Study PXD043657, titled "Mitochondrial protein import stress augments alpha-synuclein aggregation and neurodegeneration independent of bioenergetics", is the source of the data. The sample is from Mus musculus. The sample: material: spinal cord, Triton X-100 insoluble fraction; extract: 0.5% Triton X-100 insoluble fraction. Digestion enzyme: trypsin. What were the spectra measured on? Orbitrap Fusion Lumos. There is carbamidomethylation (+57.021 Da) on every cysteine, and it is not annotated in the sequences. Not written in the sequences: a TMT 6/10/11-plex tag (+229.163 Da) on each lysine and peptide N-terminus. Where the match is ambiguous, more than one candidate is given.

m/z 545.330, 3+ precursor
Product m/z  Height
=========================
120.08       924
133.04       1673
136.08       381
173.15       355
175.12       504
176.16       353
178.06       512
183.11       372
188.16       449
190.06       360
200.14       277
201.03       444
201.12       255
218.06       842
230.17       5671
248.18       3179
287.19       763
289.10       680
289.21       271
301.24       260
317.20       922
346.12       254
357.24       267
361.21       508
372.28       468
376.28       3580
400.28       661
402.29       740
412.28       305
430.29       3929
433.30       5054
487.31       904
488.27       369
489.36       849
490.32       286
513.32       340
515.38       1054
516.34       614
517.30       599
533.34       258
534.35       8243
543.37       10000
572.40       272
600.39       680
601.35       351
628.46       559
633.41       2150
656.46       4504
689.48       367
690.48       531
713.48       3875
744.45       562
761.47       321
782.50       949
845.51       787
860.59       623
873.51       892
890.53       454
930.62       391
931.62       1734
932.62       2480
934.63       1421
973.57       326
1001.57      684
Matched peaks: 543.37 is b3, 534.35 is y3, 230.17 is whole tag, 433.30 is y2, 656.46 is b4, 430.29 is b2, 713.48 is b5, 376.28 is y1, 633.41 is y4, 133.04 is C(cam) immonium, 515.38 is a3, 317.20 is b1, 873.51 is b6, 218.06 is GC internal, 845.51 is a6, 402.29 is a2, 1001.57 is b7, 289.10 is CQ internal, 516.34 is y3-18, 744.45 is y5-17, 628.46 is a4, 183.11 is VT-18 internal, 190.06 is GC-28 internal, 973.57 is a7, 761.47 is y5, 412.28 is b2-18, 289.21 is a1, 201.12 is VT internal, 346.12 is GCQ internal
Proposed peptide: SLLIGCQVTGK
Chance of being right: 0.99
Chemical formula: C66[13C]8H130N16[15N]2O20S
Explained intensity: 71%
Bonds covered: 10 of 10
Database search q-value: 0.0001
Protein match: ATP-sensitive inward rectifier potassium channel 10 (Kcnj10, Q9JM63)
Residues: 206-216
Residues the ladder does not order: none